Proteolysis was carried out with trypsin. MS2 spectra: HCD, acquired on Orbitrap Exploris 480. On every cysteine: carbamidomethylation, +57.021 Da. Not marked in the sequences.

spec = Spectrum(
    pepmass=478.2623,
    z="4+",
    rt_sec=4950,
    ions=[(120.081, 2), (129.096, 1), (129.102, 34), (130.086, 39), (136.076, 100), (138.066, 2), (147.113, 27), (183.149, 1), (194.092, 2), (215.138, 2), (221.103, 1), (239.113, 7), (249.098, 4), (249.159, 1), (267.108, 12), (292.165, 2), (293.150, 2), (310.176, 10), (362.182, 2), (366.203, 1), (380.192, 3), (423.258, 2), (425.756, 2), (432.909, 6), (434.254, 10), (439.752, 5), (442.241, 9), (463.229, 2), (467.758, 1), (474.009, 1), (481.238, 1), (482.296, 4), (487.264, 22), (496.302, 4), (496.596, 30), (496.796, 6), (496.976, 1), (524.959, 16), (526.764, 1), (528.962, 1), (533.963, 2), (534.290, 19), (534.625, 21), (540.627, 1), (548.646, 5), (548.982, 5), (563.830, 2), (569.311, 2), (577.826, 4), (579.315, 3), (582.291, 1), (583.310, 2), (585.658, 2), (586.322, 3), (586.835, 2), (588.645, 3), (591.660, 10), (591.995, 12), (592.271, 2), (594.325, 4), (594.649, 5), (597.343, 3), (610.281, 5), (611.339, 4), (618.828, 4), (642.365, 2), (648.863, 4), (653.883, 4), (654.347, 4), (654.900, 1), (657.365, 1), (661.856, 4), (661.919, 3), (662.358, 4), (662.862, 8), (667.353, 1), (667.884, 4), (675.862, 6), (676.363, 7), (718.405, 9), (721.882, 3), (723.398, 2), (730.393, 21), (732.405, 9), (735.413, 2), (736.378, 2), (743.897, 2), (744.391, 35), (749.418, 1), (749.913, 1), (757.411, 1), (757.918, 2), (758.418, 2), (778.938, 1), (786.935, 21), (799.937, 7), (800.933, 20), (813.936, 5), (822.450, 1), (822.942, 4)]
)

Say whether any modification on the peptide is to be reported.
None to report.

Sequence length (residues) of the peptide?
15 residues.

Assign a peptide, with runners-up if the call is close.
HELTEFRRIAAYLYK, near certain

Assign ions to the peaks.
120.081 = F immonium, 129.102 = y1-18, 130.086 = y1-17, 136.076 = Y immonium, 147.113 = y1, 215.138 = int(LT), 239.113 = a2, 249.098 = b2-18, 267.108 = b2, 292.165 = y2-18, 293.150 = y2-17, 310.176 = y2, 362.182 = b3-18, 380.192 = b3, 423.258 = y3, 434.254 = y10^3+, 442.241 = b11^3+, 463.229 = b4-18, 474.009 = prec-17^4+, 481.238 = b4, 496.596 = b12^3+, 526.764 = b8-17^2+, 534.290 = b13^3+, 534.625 = b13^3+ isotope, 548.646 = y13^3+, 548.982 = y13^3+ isotope, 582.291 = a5, 583.310 = b9-17^2+, 586.322 = y4, 588.645 = b14^3+, 591.660 = y14^3+, 591.995 = y14^3+ isotope, 592.271 = b5-18, 610.281 = b5, 618.828 = b10-17^2+, 642.365 = y10-17^2+, 654.347 = b11-17^2+, 657.365 = y5, 662.862 = b11^2+, 744.391 = b12^2+, 757.411 = y12-17^2+, 757.918 = y12-17^2+ isotope, 758.418 = y12-17^2+ 2nd isotope, 800.933 = b13^2+

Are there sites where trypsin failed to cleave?
The chain stayed uncut after R7 and R8, which makes 2.

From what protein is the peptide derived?
Clathrin heavy chain (LOC113493842, A0A7E5VH70), residues 1509 to 1523.

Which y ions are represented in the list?
y1, y2, y3, y4, y5, y10, y13 and y14.

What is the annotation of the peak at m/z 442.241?
The ion at m/z 442.241 is b11^3+, corresponding to the first 11 residues (HELTEFRRIAA), charge 3+.